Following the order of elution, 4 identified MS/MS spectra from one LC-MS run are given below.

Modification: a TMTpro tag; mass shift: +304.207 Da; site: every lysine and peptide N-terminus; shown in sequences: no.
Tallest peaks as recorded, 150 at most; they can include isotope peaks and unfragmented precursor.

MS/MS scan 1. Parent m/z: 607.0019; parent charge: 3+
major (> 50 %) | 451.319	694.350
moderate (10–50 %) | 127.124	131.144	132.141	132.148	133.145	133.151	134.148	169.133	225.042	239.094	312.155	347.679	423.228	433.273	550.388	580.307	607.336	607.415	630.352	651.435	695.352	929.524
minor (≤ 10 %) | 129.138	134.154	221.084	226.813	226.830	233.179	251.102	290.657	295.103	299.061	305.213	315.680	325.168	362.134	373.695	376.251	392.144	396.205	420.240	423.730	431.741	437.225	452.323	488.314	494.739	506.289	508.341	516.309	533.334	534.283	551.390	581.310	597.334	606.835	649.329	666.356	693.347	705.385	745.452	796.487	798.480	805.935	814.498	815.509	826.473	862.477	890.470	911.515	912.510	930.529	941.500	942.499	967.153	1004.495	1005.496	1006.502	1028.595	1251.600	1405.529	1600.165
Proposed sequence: AGM(ox)NPVDYTVK, 0.99
Residues whose order the peaks leave open: none
What each peak is:
694.35: b4
451.32: y1
550.39: y2
580.31: b3
312.16: int PVD
651.44: y3
630.35: b4-CH4SO
929.52: y5
131.14: tag reporter
695.35: b4 M+1
134.15: tag reporter
133.15: tag reporter
132.14: tag reporter
433.27: b2
132.15: tag reporter
133.15: tag reporter
127.12: tag reporter
814.50: y4
376.25: b1
134.15: tag reporter
666.36: a4
129.14: tag reporter
1005.50: b7
305.21: tag ion
452.32: y1 M+1
911.52: y5-H2O
890.47: b6
941.50: b7-CH4SO
551.39: y2 M+1
930.53: y5 M+1
506.29: y6-NH3(2+)
516.31: b3-CH4SO
581.31: b3 M+1
826.47: b6-CH4SO
862.48: a6
912.51: y5-H2O M+1
815.51: y4 M+1
1006.50: b7 M+1
1251.60: b9-H2O
796.49: y4-H2O
1028.60: y6
942.50: b7-CH4SO M+1

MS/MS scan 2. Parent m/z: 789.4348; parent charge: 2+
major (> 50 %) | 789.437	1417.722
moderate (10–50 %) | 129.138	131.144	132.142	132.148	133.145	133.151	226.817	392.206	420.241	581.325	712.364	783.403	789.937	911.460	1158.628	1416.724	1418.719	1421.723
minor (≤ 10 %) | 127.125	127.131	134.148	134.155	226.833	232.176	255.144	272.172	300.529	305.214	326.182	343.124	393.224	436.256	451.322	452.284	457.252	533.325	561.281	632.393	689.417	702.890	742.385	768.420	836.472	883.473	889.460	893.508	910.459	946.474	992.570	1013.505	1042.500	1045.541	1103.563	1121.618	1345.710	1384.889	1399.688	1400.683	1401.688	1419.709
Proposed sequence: DLVGFGVENAPR, 0.99
Residues whose order the peaks leave open: N9-A10, P11-R12
What each peak is:
789.44: precursor(2+)
132.14: tag reporter
132.15: tag reporter
131.14: tag reporter
133.15: tag reporter
1158.63: y11
133.15: tag reporter
129.14: tag reporter
420.24: b1
789.94: precursor(2+) M+1
457.25: y4
134.15: tag reporter
134.16: tag reporter
946.47: y9
127.13: tag reporter
127.13: tag reporter
1045.54: y10
632.39: b3
893.51: b6
255.14: y2-NH3
533.33: b2
689.42: b4
1121.62: b8
742.39: y7
992.57: b7
889.46: y8
305.21: tag ion
326.18: y3-NH3
272.17: y2

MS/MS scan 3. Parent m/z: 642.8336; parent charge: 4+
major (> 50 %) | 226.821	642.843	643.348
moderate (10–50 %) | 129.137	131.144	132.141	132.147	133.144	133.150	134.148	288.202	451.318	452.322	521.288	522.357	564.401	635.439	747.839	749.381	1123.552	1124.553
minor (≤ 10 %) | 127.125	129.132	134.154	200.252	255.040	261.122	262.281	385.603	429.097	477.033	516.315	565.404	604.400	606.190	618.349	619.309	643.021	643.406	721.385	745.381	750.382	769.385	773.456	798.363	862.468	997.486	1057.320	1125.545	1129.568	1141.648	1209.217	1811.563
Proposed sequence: SEPMLNDTESYFNTAIK, 0.90
Residues whose order the peaks leave open: S1-E2, P3-M4, N6-T14
What each peak is:
451.32: y1
749.38: b4
521.29: b2
564.40: y2
131.14: tag reporter
132.14: tag reporter
133.14: tag reporter
129.14: tag reporter
635.44: y3
134.15: tag reporter
133.15: tag reporter
132.15: tag reporter
452.32: y1 M+1
721.39: a4
862.47: b5
134.15: tag reporter
127.13: tag reporter
129.13: tag reporter
750.38: b4 M+1
565.40: y2 M+1

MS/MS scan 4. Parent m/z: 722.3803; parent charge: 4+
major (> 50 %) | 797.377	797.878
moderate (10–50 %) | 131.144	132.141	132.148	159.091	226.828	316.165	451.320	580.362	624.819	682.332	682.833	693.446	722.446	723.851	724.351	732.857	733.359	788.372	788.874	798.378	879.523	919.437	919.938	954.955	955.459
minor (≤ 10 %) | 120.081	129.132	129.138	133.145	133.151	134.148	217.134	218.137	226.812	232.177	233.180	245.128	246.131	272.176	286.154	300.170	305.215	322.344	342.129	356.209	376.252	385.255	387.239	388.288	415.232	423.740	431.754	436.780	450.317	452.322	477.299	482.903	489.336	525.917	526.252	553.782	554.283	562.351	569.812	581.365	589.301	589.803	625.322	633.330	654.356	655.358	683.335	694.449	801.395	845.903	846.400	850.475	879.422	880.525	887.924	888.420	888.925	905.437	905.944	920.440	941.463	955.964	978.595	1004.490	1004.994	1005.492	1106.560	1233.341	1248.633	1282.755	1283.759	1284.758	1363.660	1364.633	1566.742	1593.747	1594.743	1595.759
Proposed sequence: RQQEMEAADTEPFAVWLEK, 0.99
Residues whose order the peaks leave open: R1-E4, M5-E6
What each peak is:
797.38: b11(2+)
797.88: b11(2+) M+1
580.36: y2
682.33: b9(2+)
451.32: y1
693.45: y3
798.38: b11(2+) M+2
732.86: b10(2+)
131.14: tag reporter
159.09: immonium W
955.46: b14(2+) M+1
682.83: b9(2+) M+1
919.44: b13(2+)
132.14: tag reporter
788.87: b11-H2O(2+) M+1
954.96: b14(2+)
879.52: y4
919.94: b13(2+) M+1
788.37: b11-H2O(2+)
316.17: int PFA
624.82: b8(2+)
733.36: b10(2+) M+1
132.15: tag reporter
845.90: b12(2+)
217.13: int PF-CO
589.30: b7(2+)
245.13: int PF
581.37: y2 M+1
133.15: tag reporter
880.53: y4 M+1
846.40: b12(2+) M+1
694.45: y3 M+1
129.14: tag reporter
553.78: b6(2+)
133.15: tag reporter
920.44: b13(2+) M+2
1593.75: b11
272.18: int WL-CO
562.35: y2-H2O
1004.99: b15(2+) M+1
625.32: b8(2+) M+1
134.15: tag reporter
955.96: b14(2+) M+2
683.34: b9(2+) M+2
452.32: y1 M+1
305.22: tag ion
554.28: b6(2+) M+1
1594.74: b11 M+1
300.17: int WL
589.80: b7(2+) M+1
978.60: y5
120.08: immonium F
286.15: int VW
1004.49: b15(2+)
129.13: tag reporter
423.74: b4(2+)
1595.76: b11 M+2
1106.56: b6
1363.66: b9
415.23: b4-NH3(2+)
431.75: y4-NH3(2+)
218.14: int PF-CO M+1
246.13: int PF M+1
1005.49: b15(2+) M+2
1248.63: b8

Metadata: Digestion was done with trypsin. Acquired on Orbitrap Fusion Lumos.